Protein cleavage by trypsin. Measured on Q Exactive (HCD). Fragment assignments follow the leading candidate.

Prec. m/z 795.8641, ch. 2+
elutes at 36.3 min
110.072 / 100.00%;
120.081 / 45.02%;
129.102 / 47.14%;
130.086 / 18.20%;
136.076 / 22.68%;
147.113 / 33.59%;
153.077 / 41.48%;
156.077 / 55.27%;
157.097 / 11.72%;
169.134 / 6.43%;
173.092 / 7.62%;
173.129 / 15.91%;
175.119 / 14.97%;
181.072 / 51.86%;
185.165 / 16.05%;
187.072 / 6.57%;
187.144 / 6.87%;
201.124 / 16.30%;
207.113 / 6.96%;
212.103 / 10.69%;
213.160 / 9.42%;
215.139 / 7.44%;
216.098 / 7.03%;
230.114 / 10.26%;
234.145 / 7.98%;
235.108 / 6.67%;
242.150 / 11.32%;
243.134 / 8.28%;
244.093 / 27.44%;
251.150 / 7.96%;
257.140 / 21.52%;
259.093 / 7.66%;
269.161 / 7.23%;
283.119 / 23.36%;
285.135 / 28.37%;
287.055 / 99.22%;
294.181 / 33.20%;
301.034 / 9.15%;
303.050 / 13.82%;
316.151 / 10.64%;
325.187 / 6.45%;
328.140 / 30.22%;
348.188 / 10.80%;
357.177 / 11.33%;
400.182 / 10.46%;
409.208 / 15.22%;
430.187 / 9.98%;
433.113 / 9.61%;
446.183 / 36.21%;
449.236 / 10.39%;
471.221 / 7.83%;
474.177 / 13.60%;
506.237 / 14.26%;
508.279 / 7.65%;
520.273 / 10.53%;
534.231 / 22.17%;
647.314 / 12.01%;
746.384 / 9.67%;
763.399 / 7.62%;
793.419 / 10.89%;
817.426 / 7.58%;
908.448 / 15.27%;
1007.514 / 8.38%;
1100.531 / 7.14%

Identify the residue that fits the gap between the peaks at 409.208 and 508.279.
The step is 99.071; valine (V) has residue mass 99.068 and matches it.

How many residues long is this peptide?
It contains 13 residues.

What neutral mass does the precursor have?
From (m/z − 1.00728) × 2 we get 1589.714 Da.

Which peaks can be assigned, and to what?
y1 +K 147.113; y2 +F 294.181; y3 +D 409.208; y4 +V 508.279; y10 1100.531; b1 +(+43.01)-H 181.072; b2 +F 328.140; y1-H2O 129.102; y1-NH3 130.086; a1 153.077; int(TVD) 316.151; Imm-H 110.072; Imm-F 120.081; Imm-Y 136.076

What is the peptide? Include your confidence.
(+43.01)-HFYASEGFTVDFK, 0.90

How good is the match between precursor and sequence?
The m/z calculates to 795.8648, so the error is -0.9 ppm.